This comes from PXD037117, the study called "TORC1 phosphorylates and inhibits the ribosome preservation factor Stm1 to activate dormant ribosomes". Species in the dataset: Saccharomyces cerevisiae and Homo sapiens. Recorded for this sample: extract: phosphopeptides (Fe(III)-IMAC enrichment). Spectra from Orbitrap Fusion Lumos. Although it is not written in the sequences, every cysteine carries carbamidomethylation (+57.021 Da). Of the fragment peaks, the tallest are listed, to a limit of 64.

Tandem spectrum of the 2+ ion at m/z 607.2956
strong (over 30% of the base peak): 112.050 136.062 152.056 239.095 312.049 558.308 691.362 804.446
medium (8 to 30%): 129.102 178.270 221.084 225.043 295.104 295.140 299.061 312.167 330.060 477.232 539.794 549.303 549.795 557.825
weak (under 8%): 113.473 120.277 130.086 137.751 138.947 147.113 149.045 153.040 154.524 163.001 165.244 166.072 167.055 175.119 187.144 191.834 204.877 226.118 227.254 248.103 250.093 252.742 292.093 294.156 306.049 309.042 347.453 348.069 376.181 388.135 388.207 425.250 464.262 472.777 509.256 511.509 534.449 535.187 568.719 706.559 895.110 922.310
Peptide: S[+79.9663]NKITITNDK
Posterior probability: 0.99
Matched intensity: 24%
Bonds covered: 5 of 9
Neutral mass: 1212.577 Da
Residues whose order the peaks leave open: S1-K3, T5-I6, N8-D9
Identified fragments:
  147.113 y1 +K
  376.181 y3 +ND
  477.232 y4 +T
  691.362 y6 +TI
  804.446 y7 +I
  129.102 y1-18
  130.086 y1-17
  312.167 b3-98
  425.250 b4-98
  558.308 prec-98(2+)